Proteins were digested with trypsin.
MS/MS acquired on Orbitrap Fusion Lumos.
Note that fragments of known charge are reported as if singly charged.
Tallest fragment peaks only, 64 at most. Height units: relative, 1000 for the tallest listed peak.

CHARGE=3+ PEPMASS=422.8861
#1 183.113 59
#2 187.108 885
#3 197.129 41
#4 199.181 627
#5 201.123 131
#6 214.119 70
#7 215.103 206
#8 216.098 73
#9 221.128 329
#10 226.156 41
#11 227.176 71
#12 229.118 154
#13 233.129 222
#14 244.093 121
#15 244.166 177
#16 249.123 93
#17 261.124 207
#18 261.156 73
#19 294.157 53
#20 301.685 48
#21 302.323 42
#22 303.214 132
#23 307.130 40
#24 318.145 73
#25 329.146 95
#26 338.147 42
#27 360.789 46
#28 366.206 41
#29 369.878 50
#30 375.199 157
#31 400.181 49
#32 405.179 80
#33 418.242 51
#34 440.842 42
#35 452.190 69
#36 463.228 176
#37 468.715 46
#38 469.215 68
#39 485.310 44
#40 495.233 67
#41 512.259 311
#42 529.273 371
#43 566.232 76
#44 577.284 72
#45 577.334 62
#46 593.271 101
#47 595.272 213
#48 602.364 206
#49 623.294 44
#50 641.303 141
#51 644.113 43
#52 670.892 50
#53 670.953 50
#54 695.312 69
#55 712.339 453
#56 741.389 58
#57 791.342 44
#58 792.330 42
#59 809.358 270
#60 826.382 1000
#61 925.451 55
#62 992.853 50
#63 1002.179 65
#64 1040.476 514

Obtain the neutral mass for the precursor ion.
1265.636 Da, the result of (m/z minus 1.00728) times 3.

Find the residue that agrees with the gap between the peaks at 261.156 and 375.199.
Between the peaks lies a gap of 114.043, matching asparagine (N), for which the residue mass is 114.043.

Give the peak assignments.
261.156: y_2, 375.199: y_3, 512.259: y_4, 641.303: y_5, 712.339: y_6, 826.382: y_7, 925.451: y_8, 463.228: y_8^2, 1040.476: y_9, 577.284: y_10^2, 227.176: b_2, 495.233: y_4-17, 623.294: y_5-18, 695.312: y_6-17, 809.358: y_7-17, 405.179: y_7-17^2, 199.181: a_2, 187.108: int. DV-28, 201.123: int. ID-28, 214.119: int. VN, 215.103: int. DV, 229.118: int. ID, 329.146: int. DVN, 338.147: int. AEH, 400.181: int. DVNA, 452.190: int. NAEH

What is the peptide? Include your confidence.
IIDVNAEHNNK 99%

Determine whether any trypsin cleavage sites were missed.
No site was missed.

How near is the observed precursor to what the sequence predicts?
From the calculated m/z, 422.8861, an error of 0.0 ppm follows.